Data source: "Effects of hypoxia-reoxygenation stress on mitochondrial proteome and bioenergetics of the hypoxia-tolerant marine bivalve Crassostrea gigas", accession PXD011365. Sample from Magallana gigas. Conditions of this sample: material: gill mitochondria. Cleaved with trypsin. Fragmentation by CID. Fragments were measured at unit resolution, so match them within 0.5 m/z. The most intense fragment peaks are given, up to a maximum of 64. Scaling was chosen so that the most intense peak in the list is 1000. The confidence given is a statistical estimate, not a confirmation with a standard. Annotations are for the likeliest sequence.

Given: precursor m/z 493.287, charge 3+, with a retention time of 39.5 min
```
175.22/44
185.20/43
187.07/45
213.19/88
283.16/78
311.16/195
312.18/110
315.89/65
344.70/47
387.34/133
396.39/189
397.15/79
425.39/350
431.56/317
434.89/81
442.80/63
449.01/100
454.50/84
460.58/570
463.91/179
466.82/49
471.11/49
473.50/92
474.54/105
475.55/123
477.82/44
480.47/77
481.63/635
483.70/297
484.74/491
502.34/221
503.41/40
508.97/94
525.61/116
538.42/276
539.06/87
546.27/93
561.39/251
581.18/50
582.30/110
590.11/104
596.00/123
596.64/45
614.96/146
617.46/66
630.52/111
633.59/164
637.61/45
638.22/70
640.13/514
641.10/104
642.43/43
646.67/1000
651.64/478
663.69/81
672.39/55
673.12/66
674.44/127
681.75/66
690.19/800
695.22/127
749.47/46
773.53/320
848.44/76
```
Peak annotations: y1 +R 175.22; y3 +VL 387.34; y4 +D 502.34; y5 +K 630.52; y5^2 315.89; y8^2 +AFV 474.54; y9^2 +K 538.42; y11^2 +TD 646.67; y11^3 431.56; y12^2 +S 690.19; y12^3 460.58; b2 +VS 187.07; b7 749.47; b8 +V 848.44; b10^2 +KD 546.27; b11^2 or y10^2 596.00; y4+i 503.41
Candidate: VSTDKAFVKDVLR [very strong]
Order taken from the database: T3-D4, A6-F7, V11-L12